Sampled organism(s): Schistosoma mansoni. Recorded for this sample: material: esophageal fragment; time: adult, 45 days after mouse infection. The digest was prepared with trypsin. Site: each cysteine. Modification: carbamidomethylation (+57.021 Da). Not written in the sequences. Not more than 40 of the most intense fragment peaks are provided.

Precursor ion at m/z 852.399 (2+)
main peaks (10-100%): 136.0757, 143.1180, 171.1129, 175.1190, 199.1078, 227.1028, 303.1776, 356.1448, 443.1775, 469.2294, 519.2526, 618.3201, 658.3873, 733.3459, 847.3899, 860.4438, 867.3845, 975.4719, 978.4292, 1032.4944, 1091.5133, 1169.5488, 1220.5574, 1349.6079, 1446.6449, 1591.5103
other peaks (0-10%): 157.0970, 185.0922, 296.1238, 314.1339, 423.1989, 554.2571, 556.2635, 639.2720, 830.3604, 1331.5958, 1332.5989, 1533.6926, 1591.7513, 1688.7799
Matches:
1. AVSPEELMNDVTDQR [99%]
Mods: none
Molecular formula: C69H114N20O28S
Theoretical neutral mass: 1702.7832 Da
Precursor neutral mass: 1702.783 Da
Explained peaks:
175.1190: y_1
303.1776: y_2
519.2526: y_4
618.3201: y_5
733.3459: y_6
847.3899: y_7
978.4292: y_8
1091.5133: y_9
1220.5574: y_10
1349.6079: y_11
1446.6449: y_12
1533.6926: y_13
171.1129: b_2
830.3604: y_7-NH3
1331.5958: y_11-H2O
143.1180: a_2
157.0970: int(SP-CO)
185.0922: int(SP)
199.1078: int(PE-CO)
227.1028: int(PE)
296.1238: int(SPE-H2O)
314.1339: int(SPE)
356.1448: int(PEE)
443.1775: int(SPEE)
469.2294: int(PEEL)
1332.5989: y_11-H2O isotope